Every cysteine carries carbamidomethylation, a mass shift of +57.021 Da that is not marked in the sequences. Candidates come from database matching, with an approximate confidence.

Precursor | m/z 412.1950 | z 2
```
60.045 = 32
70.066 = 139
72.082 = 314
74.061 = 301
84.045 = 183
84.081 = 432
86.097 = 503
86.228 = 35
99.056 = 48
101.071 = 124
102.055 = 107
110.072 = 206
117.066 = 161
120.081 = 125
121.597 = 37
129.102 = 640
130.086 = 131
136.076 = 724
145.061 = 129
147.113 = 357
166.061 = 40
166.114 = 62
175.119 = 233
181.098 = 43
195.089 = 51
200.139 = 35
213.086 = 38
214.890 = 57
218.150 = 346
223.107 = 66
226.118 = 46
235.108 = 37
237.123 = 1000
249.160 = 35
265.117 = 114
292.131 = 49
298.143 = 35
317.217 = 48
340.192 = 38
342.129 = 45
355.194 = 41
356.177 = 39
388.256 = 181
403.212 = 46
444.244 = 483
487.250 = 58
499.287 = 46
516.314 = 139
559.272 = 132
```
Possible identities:
1. TYDPEAK	firm, 98%
Mods: none | Theoretical neutral mass: 822.3759 Da | Error: -0.6 ppm | Matched intensity: 63% | Backbone bonds with an ion: 4 of 6 | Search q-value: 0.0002 | Protein: Mitochondrial cytochrome c oxidase subunit VIc/VIIs domain-containing protein (A0A7M7Q6D6) | Order taken from the database: T1-Y2, P4-E5
Assigned peaks:
70.066	immonium P
74.061	a1
84.045	immonium E-18
84.081	immonium K-17
102.055	immonium E
129.102	y1-18
130.086	y1-17
136.076	immonium Y
147.113	y1
200.139	y2-18
213.086	DP internal
218.150	y2
237.123	a2
265.117	b2
342.129	DPE internal
444.244	y4
559.272	y5

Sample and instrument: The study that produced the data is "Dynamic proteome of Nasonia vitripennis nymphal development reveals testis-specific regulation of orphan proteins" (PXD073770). This sample is of Nasonia vitripennis origin. Proteolysis was carried out with trypsin. Instrument = Q Exactive HF.